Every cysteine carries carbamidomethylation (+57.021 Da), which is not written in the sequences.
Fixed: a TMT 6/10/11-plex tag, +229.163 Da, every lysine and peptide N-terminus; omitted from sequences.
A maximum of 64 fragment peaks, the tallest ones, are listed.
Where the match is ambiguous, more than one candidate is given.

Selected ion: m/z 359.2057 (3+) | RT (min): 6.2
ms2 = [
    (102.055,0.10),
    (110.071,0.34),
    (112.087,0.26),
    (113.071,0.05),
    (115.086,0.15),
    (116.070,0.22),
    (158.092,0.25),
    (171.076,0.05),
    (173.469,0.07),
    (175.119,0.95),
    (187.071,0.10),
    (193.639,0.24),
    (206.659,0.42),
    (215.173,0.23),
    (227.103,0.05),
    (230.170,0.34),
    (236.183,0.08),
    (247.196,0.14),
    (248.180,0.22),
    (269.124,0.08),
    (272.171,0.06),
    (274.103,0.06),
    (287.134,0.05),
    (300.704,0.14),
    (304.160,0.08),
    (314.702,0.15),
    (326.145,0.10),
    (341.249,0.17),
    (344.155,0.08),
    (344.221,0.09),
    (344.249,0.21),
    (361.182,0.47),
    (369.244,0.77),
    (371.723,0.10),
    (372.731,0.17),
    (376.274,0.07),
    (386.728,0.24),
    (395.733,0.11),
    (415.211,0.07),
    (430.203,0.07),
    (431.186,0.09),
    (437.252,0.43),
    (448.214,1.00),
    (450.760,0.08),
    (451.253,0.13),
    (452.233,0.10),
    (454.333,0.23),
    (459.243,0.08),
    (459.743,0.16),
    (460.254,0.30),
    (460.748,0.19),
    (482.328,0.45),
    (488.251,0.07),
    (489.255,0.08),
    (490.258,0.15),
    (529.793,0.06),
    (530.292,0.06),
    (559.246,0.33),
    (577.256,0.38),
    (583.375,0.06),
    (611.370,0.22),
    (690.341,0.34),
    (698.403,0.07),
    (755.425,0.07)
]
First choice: RLESGER
Certainty: 0.99
Chemical formula: C41[13C]4H79N14[15N]O15 | Mass error: -3.0 ppm | Matched intensity: 51% | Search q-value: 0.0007 | Neutral mass: 1074.595 Da
What each peak is: 448.21 y(4) | 175.12 y(1) | 361.18 y(3) | 482.33 b(2)-NH3 | 577.26 y(5) | 230.17 whole tag | 690.34 y(6) | 559.25 y(5)-H2O | 112.09 immonium R-NH3 | 158.09 y(1)-NH3 | 193.64 b(1)++ | 386.73 b(5)++ | 611.37 b(3)-NH3 | 314.70 b(3)++ | 451.25 b(6)++ | 187.07 internal GE | 102.06 immonium E | 431.19 y(4)-NH3 | 344.16 y(3)-NH3 | 304.16 y(2) | 430.20 y(4)-H2O | 755.43 b(5)-NH3 | 698.40 b(4)-NH3 | 274.10 internal ESG | 287.13 y(2)-NH3

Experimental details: The sample was obtained from Thermochaetoides thermophila. Sample details: strain: CGMCC 3.17990; material: mycelium; medium: CCM medium; time: 3 days growth; temperature: 30, 50 and 55 °C mixed in one TMT set; fraction: 10. The protein sample was treated with trypsin for digestion. MS2 spectra: HCD, acquired on Q Exactive Plus.